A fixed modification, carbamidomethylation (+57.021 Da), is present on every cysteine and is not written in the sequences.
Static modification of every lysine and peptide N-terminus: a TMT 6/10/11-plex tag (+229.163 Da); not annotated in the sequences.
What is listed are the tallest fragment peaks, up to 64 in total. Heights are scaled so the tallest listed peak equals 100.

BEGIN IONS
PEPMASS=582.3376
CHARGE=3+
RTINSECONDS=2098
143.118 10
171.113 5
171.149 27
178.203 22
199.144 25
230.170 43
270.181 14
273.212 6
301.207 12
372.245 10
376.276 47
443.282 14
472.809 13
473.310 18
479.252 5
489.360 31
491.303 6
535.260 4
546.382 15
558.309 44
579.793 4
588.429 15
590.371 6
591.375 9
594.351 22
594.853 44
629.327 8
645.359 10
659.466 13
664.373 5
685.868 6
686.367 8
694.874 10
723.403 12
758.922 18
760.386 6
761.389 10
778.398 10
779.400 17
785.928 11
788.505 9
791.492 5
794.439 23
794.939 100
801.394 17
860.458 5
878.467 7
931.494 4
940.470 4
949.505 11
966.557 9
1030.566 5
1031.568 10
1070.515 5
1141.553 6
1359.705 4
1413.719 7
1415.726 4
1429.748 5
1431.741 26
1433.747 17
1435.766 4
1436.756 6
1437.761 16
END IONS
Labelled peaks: 376.276 is y1, 489.360 is y2, 588.429 is y3, 659.466 is y4, 788.505 is y5, 472.809 is y6²⁺, 594.351 is y8²⁺, 301.207 is b1, 372.245 is b2, 443.282 is b3, 558.309 is b4, 686.367 is b5, 801.394 is b6, 479.252 is b7²⁺, 940.470 is b7-NH3, 535.260 is b8-NH3²⁺, 273.212 is a1, 230.170 is whole tag
Candidate peptides:
1. AAADQDREAVLK: 99%
Modifications: only the fixed ones
Calculated monoisotopic mass: 1743.9885 Da
Cleavages seen: 11 of 11
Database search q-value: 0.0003
Protein's organism: Mus musculus

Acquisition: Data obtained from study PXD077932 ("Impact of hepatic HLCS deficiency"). organism=Mus musculus. Sample details: run type: fraction series; material: liver; genotype: Hlcs floxed; time: 24 h fasted; tmt mix: eGFP-injected control and iCre-injected Hlcs liver knockout; fraction: 17. Enzymatic digestion was performed using trypsin. Spectra from Orbitrap Fusion Lumos, fragmentation method HCD.